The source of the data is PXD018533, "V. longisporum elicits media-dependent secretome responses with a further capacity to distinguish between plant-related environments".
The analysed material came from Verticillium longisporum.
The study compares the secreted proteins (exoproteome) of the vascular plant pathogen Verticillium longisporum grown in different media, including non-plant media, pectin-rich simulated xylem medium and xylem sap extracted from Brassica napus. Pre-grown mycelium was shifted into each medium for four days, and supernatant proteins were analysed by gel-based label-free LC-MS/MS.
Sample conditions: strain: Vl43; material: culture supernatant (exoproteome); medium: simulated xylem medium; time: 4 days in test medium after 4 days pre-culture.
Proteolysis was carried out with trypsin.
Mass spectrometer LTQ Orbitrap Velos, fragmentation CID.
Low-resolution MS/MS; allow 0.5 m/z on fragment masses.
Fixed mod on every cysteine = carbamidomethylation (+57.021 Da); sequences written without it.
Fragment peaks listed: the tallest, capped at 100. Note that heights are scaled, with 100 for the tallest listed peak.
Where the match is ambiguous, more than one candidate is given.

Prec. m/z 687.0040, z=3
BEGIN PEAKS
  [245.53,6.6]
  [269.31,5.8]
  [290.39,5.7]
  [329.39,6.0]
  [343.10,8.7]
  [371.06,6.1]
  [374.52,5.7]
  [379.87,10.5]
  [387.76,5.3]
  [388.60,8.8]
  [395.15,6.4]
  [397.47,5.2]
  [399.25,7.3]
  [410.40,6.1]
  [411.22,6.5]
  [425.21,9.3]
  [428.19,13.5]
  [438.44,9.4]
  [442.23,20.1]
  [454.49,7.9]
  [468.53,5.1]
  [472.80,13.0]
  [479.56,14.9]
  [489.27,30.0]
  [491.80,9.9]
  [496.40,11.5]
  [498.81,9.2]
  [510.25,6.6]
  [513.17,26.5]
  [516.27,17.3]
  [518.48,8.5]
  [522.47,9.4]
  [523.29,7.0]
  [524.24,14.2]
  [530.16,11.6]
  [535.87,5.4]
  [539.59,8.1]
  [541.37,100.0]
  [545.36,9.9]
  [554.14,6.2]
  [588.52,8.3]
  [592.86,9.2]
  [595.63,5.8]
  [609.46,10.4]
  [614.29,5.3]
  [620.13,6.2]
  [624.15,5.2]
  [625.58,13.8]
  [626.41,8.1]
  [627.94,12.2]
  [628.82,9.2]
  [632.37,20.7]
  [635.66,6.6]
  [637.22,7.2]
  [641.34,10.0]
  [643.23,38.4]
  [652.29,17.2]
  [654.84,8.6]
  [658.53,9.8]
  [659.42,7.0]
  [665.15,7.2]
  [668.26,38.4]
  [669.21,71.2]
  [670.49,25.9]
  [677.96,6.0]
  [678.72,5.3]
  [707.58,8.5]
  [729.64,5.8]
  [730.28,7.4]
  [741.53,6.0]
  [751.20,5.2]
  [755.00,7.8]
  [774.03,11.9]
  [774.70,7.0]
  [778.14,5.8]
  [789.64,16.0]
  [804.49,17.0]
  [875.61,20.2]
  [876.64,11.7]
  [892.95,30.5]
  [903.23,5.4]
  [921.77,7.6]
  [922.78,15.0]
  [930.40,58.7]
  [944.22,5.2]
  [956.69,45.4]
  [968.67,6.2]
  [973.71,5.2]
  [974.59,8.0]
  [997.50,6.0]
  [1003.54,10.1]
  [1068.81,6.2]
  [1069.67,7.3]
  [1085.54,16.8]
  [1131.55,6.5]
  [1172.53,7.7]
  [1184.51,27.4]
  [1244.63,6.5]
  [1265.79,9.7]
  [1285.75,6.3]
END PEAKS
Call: AQIDINWDEVTEEQLQK, 0.99
PTMs: none
Calculated mass: 2057.9906 Da
Error: -0.2 ppm
Cleavages seen: 8 of 16
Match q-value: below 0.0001
Marked peaks: {"411.22": "b4-NH3", "428.19": "b4", "438.44": "y7(2+)", "516.27": "y4", "524.24": "b5-NH3", "541.37": "b5", "592.86": "b10(2+)", "643.23": "b11(2+)", "875.61": "y7", "876.64": "y7 isotope", "892.95": "b15(2+)", "930.40": "y15(2+)", "956.69": "b8 or b16(2+)", "974.59": "y8", "1085.54": "b9", "1184.51": "b10", "1285.75": "b11"}